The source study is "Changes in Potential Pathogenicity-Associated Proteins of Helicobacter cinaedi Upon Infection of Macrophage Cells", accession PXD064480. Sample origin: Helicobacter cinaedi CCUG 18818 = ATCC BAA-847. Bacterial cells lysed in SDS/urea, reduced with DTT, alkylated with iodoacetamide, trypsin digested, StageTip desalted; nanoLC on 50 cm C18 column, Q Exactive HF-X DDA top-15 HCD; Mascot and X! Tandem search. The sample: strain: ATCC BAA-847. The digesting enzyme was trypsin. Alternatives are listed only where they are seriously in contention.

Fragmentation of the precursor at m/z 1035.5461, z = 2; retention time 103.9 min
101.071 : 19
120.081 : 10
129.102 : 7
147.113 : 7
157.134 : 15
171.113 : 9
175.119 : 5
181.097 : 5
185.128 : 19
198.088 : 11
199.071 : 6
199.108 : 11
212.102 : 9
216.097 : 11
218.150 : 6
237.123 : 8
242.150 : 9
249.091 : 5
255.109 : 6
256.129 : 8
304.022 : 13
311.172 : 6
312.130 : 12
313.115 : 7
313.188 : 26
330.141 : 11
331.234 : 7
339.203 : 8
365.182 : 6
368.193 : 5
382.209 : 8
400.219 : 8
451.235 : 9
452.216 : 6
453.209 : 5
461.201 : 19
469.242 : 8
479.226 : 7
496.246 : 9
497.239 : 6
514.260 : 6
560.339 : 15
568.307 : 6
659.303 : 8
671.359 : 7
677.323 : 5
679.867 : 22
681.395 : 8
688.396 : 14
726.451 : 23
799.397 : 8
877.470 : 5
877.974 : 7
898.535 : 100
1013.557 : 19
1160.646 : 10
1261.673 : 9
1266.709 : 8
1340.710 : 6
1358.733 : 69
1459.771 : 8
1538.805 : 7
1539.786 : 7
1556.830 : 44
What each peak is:
| m/z | ion |
|---|---|
| 147.113 | y1 +K |
| 218.150 | y2 +A |
| 331.234 | y3 +L |
| 560.339 | y5 +TQ |
| 688.396 | y6 +Q |
| 898.535 | y8 +PL |
| 1013.557 | y9 +D |
| 1261.673 | y11 +TF |
| 1358.733 | y12 +P |
| 679.867 | y12^2 |
| 1459.771 | y13 +T |
| 1556.830 | y14 +P |
| 185.128 | b2 +AL |
| 313.188 | b3 +Q |
| 400.219 | b4 +S |
| 514.260 | b5 +N |
| 129.102 | y1-H2O |
| 1340.710 | y12-H2O |
| 1538.805 | y14-H2O |
| 1539.786 | y14-NH3 |
| 382.209 | b4-H2O |
| 496.246 | b5-H2O |
| 497.239 | b5-NH3 |
| 157.134 | a2 |
| 171.113 | int. PT-CO |
| 181.097 | int. PT-H2O |
| 198.088 | int. QS-H2O |
| 199.108 | int. PT |
| 212.102 | int. NP |
| 216.097 | int. QS |
| 242.150 | int. LQ |
| 312.130 | int. QSN-H2O |
| 330.141 | int. QSN |
| 339.203 | int. PLQ |
| 461.201 | int. PTFD |
| 568.307 | int. PLQTQ |
| 659.303 | int. PTPTFD |
| 681.395 | int. PLQTQL |
| 101.071 | immonium Q |
| 120.081 | immonium F |
Top hit: ALQSNPTPTFDPLQTQLAK
P(correct): 99%
Could also be: nothing close
Error: -0.8 ppm
Matched intensity: 77%
Organism: Helicobacter cinaedi
Measured neutral mass: 2069.078 Da
Stretches of unproven order: A1-L2, T9-F10, P12-L13, T15-Q16